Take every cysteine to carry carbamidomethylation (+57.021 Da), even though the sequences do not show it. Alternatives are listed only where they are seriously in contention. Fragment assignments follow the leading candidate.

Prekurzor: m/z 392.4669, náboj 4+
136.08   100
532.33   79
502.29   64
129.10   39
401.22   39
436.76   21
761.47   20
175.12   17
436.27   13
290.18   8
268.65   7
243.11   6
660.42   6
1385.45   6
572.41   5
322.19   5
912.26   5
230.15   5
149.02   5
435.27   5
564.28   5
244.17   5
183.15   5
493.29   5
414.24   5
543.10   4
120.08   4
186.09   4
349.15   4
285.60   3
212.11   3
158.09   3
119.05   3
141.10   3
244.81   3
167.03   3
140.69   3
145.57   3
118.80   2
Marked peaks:
y1 +R	175.12
y2 +F	322.19
y3 +I	435.27
y4 +P	532.33
y5 +K	660.42
y6 +T	761.47
y9^2+ +GGQ	502.29
b4	401.22
b5 +Y	564.28
y1-17	158.09
y7-18^2+	436.27
y7-17^2+	436.76
y9-18^2+	493.29
int. GQ	186.09
int. TK	230.15
int. GGQ	243.11
imm F	120.08
imm Y	136.08
Proposed peptides:
* KQSGYGGQTKPIFR | 99%
Measured neutral mass: 1565.838 Da | Residues the ladder does not order: K1-G4, G6-Q8

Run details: Sample organism: Homo sapiens. The protein sample was treated with trypsin for digestion. Fragmented using HCD.